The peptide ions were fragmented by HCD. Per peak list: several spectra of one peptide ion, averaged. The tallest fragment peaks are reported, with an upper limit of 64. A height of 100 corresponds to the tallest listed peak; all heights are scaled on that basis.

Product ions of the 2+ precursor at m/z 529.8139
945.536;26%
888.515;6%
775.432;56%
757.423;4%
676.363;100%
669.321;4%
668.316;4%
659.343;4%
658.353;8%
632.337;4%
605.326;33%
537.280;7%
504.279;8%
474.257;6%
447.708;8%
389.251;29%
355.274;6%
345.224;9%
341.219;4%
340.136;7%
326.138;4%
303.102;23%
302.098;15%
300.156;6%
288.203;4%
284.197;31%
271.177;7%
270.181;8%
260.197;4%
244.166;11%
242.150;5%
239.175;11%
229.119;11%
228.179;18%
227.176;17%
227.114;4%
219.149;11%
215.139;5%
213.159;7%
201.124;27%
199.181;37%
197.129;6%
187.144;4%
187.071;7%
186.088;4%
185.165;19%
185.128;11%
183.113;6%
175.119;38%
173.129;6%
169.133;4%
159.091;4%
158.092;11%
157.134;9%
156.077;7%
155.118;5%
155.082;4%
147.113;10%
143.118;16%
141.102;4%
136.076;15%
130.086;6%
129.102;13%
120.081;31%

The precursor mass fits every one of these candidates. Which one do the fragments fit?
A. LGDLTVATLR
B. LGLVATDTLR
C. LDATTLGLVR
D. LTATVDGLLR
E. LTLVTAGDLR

Answer: B, LGLVATDTLR.

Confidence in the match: secure, 99%
Explained peaks:
676.363 y6+
775.432 y7+
175.119 y1+
605.326 y5+
284.197 b3+
389.251 y3+
945.536 y9+
185.165 int(LV-CO)
143.118 a2+
158.092 y1-NH3+
504.279 y4+
658.353 y6-H2O+
270.181 int(GLV)
271.177 y2-NH3+
213.159 int(LV)
888.515 y8+
197.129 int(TL-H2O)
215.139 int(TL)
288.203 y2+
341.219 int(GLVA)
659.343 y6-NH3+
187.144 int(TL-CO)
757.423 y7-H2O+